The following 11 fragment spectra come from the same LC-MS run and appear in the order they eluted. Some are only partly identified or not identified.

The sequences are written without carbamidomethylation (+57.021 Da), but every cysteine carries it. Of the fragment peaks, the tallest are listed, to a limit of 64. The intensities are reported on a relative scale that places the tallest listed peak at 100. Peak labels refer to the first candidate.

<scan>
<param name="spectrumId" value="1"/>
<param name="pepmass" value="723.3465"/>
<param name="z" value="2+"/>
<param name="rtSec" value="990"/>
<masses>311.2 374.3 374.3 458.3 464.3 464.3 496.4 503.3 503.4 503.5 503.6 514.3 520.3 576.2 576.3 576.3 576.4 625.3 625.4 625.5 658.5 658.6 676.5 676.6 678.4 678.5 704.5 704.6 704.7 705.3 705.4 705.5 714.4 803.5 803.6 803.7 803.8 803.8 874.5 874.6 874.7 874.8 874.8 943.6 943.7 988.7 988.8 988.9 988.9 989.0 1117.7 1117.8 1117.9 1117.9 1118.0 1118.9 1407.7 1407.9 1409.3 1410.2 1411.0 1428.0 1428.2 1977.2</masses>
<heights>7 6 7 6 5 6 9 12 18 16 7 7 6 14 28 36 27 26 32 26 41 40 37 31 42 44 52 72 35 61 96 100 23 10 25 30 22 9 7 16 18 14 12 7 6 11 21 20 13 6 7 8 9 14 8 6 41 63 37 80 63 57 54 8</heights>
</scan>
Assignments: 311.2 = b3-H2O, 374.3 = y3, 458.3 = b4, 503.4 = y4, 625.3 = b6-H2O, 803.7 = y7, 874.7 = y8, 943.6 = b9, 988.8 = y9, 1117.8 = y10
Top hit: EAQENAANDEVKK
How sure: 0.90
Protein: Chaperone protein DnaK (dnaK, Q6MT06)

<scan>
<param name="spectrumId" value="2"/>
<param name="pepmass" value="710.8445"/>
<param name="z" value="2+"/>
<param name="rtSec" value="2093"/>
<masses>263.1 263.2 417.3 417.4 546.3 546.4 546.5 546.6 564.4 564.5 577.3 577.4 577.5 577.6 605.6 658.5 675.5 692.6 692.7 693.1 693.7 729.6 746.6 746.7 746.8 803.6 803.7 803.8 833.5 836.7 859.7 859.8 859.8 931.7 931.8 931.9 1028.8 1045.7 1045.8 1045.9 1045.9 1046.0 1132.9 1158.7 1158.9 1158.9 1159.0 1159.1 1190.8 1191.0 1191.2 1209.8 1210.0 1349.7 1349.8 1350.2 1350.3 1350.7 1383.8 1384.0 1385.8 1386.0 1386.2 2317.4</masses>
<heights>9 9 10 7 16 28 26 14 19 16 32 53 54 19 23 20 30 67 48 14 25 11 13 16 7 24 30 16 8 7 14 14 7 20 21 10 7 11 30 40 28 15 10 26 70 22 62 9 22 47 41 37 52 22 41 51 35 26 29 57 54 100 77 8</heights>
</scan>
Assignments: 263.2 = b2, 417.3 = y3, 546.4 = y4, 658.5 = y5-NH3, 675.5 = y5, 729.6 = b6-NH3, 746.7 = b6, 803.7 = y6, 931.8 = y7, 1028.8 = y8-NH3, 1045.9 = y8, 1132.9 = b9, 1158.9 = y9
Top hit: VYLNQQEEQNR
How sure: 0.90
Protein: Helix-turn-helix domain, rpiR family protein (TS59_0043, A0AAE2EIS9)

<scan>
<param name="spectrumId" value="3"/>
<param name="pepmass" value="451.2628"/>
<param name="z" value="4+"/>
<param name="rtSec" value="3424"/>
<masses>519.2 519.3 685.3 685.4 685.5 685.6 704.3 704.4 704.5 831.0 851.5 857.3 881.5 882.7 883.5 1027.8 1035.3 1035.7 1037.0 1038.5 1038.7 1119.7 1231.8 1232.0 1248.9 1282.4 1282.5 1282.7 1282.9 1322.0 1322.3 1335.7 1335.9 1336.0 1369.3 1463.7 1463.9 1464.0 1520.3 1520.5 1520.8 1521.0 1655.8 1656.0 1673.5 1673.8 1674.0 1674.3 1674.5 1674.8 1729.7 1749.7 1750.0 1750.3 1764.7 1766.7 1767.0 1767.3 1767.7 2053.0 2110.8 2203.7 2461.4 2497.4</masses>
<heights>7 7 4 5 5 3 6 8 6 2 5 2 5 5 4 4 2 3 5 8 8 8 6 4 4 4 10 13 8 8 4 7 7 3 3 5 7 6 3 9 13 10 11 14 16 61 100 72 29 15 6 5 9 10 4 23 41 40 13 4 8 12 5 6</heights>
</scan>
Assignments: 1038.7 = y8, 1119.7 = b10, 1231.8 = b11-NH3, 1248.9 = b11, 1335.9 = y11, 1463.9 = y12, 1656.0 = y14-H2O, 1674.0 = y14
Top hit: KPIKPSLLELEQNHR
How sure: 0.85
Protein: Ribosomal RNA small subunit methyltransferase H (rsmH, P62473)

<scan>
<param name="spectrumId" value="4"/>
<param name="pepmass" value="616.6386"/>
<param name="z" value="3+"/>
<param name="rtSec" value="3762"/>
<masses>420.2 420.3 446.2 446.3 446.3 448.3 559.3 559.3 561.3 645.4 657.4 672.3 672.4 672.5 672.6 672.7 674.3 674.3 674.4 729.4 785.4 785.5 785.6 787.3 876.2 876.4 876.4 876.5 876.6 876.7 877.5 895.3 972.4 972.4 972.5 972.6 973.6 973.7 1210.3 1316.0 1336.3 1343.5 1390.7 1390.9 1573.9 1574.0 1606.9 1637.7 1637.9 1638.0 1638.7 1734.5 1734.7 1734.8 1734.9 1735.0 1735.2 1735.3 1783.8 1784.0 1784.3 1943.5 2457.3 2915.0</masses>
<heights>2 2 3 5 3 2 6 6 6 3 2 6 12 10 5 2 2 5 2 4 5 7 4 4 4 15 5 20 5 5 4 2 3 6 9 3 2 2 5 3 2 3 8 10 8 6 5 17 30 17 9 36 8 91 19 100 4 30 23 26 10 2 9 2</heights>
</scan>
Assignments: 446.3 = y4-H2O, 876.5 = y8, 972.5 = b8, 1390.9 = y12, 1637.9 = y14, 1735.0 = y15
Top hit: IPSCIYTHPEVSM(ox)IGK
How sure: 0.70
Close rivals: IPSCIYTHP(ox)EVSMIGK (prob. 0.05)

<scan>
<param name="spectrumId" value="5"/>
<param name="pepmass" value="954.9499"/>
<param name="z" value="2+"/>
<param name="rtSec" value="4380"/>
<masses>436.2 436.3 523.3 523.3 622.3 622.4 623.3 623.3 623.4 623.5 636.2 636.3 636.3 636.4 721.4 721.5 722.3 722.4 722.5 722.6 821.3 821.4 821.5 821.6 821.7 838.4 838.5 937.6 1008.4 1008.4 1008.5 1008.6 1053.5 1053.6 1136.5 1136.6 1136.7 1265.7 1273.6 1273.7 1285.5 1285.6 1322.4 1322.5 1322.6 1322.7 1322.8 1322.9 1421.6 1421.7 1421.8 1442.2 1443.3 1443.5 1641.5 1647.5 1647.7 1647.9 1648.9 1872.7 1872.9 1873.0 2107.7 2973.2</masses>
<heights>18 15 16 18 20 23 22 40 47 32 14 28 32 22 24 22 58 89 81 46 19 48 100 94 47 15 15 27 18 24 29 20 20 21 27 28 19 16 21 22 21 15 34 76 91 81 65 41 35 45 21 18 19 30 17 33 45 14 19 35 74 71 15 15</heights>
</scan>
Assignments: 436.2 = y4, 636.3 = y6, 937.6 = y8, 1008.5 = y9, 1136.6 = y10, 1265.7 = y11, 1273.7 = b12, 1322.6 = y12, 1421.7 = y13, 1647.7 = b16
Top hit: DGTTLVGEQADWSISSSR
How sure: 0.90
Protein: P60 surface lipoprotein (TS59_0011, A0AAE2JT50)

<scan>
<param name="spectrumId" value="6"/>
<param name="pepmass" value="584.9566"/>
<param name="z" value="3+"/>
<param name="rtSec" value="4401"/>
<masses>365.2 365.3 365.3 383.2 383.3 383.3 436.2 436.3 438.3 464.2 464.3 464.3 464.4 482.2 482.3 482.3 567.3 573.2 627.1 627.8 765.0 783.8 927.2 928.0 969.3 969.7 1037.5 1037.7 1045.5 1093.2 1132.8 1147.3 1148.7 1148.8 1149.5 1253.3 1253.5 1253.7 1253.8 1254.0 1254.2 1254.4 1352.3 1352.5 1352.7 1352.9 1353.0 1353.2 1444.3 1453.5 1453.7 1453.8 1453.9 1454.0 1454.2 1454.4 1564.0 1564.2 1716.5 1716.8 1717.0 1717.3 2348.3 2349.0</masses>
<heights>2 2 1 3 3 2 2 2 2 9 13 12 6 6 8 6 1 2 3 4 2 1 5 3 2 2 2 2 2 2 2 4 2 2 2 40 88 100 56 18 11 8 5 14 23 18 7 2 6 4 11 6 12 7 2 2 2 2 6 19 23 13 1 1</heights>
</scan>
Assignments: 383.2 = b4-H2O, 482.3 = b5-H2O, 627.8 = y11++, 1037.7 = y9, 1253.7 = y11, 1352.7 = y12, 1453.9 = y13
Top hit: EGLTVSEYFVSTHGAR
How sure: 0.90
Protein: DNA-directed RNA polymerase subunit beta' (rpoC, Q6MRX5)

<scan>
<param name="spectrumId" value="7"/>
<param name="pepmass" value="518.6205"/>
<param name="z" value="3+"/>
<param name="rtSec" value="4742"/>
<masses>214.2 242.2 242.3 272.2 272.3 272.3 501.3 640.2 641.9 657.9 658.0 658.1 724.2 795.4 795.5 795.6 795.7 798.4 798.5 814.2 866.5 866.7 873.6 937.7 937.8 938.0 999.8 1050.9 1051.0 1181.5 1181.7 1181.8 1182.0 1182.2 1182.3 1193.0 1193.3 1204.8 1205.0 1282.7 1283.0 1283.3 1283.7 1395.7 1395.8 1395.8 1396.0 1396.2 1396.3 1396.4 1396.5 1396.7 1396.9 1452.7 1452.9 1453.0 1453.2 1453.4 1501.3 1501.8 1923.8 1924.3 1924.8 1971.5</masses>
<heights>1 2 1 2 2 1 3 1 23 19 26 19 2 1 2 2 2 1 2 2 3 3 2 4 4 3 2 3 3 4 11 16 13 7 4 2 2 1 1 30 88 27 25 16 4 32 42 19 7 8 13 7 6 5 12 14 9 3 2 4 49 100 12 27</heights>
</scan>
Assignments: 272.2 = b3, 641.9 = y13++, 795.6 = y8, 866.7 = y9, 937.7 = y10, 1050.9 = y11, 1181.8 = y12, 1283.0 = y13, 1396.0 = y14, 1453.0 = y15
Top hit: TGITMLAAGIGNIHGK
How sure: 0.90
Protein: Fructose-1,6-bisphosphate aldolase, class II (fba, A0AAE2JTJ6)

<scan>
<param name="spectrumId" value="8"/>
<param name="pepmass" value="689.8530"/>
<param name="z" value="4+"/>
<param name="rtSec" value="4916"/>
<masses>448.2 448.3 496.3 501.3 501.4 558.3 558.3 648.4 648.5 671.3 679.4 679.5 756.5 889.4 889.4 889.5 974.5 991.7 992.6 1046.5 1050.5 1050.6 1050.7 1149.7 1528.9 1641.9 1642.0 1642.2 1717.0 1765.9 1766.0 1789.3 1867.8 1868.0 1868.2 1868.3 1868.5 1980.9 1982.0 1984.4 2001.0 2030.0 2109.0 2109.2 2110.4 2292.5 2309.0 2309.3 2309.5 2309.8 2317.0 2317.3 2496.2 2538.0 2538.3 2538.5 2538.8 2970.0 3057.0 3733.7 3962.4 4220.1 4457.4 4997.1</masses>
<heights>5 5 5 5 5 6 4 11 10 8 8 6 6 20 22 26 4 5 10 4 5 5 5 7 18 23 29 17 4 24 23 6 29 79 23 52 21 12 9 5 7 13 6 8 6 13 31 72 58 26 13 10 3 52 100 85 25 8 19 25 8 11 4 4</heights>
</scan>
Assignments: 448.3 = b4, 496.3 = y8++, 501.3 = y4, 558.3 = b10++, 648.4 = y5, 679.4 = b12++, 889.5 = b8, 974.5 = y8-NH3, 991.7 = y8, 1528.9 = y13, 1642.0 = y14, 1765.9 = b16, 1868.0 = y16, 1980.9 = b18, 1982.0 = b18 isotope, 2109.2 = b19, 2110.4 = b19 isotope, 2309.3 = y20, 2538.3 = y22
Top hit: FADNPTKDPEIETHGITNQFQLIK
How sure: 0.90

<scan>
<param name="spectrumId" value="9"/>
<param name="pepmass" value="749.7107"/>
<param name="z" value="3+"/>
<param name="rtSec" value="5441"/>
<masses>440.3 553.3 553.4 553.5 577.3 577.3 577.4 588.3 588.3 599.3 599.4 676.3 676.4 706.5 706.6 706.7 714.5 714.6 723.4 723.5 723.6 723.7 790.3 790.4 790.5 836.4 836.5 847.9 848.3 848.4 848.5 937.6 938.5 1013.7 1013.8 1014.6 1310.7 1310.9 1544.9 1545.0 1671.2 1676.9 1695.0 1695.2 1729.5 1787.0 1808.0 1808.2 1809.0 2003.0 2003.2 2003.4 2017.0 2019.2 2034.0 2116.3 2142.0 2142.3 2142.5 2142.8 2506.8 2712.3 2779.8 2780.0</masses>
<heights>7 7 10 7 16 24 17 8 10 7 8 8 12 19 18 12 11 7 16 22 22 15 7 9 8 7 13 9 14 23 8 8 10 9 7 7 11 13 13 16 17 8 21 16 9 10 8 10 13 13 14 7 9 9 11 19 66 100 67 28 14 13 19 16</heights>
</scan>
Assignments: 440.3 = b4, 553.4 = b5, 577.3 = y5, 676.4 = y6, 706.5 = b7-NH3, 723.6 = b7, 790.4 = y7, 836.4 = b15++, 848.3 = y15++, 937.6 = y8, 1310.9 = b12, 1671.2 = b15, 1676.9 = y15-H2O, 1695.0 = y15, 1808.2 = y16, 1809.0 = y16 isotope, 2017.0 = y18-H2O, 2116.3 = y19-H2O
Top hit: LVNIIGLDTQNEFNVDNNSK
How sure: 0.90
Protein: Phenylalanine--tRNA ligase beta subunit (pheT, Q6MT18)

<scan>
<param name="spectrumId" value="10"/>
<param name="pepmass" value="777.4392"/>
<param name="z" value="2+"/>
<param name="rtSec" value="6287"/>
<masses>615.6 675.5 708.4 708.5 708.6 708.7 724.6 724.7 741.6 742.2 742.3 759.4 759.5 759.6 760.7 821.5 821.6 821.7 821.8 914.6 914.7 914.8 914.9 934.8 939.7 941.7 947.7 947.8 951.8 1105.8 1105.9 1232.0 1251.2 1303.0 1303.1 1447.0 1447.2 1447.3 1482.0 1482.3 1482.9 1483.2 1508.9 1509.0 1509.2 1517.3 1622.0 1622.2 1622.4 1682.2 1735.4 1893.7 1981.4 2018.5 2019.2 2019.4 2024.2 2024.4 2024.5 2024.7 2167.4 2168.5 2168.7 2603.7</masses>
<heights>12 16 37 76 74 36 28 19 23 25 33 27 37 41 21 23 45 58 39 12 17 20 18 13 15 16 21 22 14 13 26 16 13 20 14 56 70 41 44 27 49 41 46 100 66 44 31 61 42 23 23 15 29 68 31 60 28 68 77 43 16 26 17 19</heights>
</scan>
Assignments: 615.6 = y5, 914.8 = y8, 939.7 = b9, 1232.0 = y11, 1303.0 = y12
Top hit: HNAGFIAIDLLLEK
How sure: 0.90
Protein: Peptidyl-tRNA hydrolase (pth, Q6MS28)

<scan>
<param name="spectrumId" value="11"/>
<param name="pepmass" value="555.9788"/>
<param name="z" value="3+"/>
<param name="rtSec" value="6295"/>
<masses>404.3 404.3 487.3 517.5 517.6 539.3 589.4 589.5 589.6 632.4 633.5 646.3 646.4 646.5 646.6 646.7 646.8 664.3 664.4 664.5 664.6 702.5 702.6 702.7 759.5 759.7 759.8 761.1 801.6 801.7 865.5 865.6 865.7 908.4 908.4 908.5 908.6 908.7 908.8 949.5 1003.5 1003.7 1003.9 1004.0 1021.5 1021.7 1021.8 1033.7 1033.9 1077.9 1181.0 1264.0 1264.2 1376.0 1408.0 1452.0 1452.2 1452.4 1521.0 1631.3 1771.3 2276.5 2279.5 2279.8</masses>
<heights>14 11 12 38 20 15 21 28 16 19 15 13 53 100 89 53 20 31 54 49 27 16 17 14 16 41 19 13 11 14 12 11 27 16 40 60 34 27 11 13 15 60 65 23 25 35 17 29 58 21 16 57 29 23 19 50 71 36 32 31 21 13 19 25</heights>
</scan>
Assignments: 404.3 = y4, 517.5 = y10++, 539.3 = b10++, 589.5 = y6, 702.6 = y7, 801.7 = b8, 865.7 = y8, 1033.9 = y10, 1077.9 = b10, 1181.0 = y11, 1376.0 = b13, 1452.2 = y14
Top hit: TLTGIFPAYLNALSGK
How sure: 0.90
Protein: Protein translocase subunit SecA (secA, Q6MUE3)

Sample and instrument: Species in the dataset: Mycoplasmoides genitalium G37 and Mycoplasma mycoides subsp. capri str. GM12. Stationary-phase cells grown in SP4 with maltose, PBS-washed, osmotically lysed, membranes pelleted at 36,000 x g; Rapigest, reduction/alkylation, trypsin/Lys-C digest, C18 cleanup; nanoLC C18 on Orbitrap Velos Pro, top-18 CID DDA. Sample conditions: strain: JCVI-Syn3A; material: membrane-enriched cell fraction; genotype: synthetic minimal genome; medium: SP4 medium with 3 mg/mL maltose; time: stationary phase; extract: trypsin/Lys-C digest, C18 cleanup. Enzyme: trypsin. The mass spectrometer was LTQ Orbitrap Velos Pro. Low-resolution MS/MS; allow 0.5 m/z on fragment masses.